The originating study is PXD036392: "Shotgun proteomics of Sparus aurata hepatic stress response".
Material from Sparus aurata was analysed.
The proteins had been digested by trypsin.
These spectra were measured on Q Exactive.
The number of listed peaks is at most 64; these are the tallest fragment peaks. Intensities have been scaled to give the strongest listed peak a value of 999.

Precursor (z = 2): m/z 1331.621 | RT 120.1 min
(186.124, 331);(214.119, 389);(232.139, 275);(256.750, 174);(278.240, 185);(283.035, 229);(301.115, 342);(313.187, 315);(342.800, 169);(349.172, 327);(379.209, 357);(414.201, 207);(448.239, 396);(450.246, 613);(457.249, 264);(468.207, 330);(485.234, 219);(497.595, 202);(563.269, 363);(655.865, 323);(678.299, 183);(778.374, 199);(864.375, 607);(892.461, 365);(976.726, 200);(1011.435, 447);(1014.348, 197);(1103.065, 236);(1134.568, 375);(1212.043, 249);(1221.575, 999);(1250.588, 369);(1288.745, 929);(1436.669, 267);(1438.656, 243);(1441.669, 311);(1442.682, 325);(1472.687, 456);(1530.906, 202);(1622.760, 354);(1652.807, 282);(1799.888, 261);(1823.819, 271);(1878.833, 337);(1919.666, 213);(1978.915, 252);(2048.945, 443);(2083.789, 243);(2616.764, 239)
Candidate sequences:
#1 LQGDALSVGGYEHNPIFWDDVSDK, high, 90%
Modified residues: none
Calculated mass: 2661.2347 Da
Explained intensity: 39%
Bond coverage: 11 of 23
Protein match: Sarcosine dehydrogenase, mitochondrial (SARDH, A0A671WXX2)
Position in protein: 318-341
Organism: Sparus aurata
Observed mass: 2661.227 Da
Ions assigned: internal VGG (214.119) | internal QGD (301.115) | y3 (349.172) | b4 (414.201) | y4 (448.239) | b5-NH3 (468.207) | b5 (485.234) | y5 (563.269) | y6 (678.299) | y7 (864.375) | y8 (1011.435) | y10 (1221.575) | b14 (1441.669) | b14 13C (1442.682) | y12 (1472.687) | y16 (1878.833)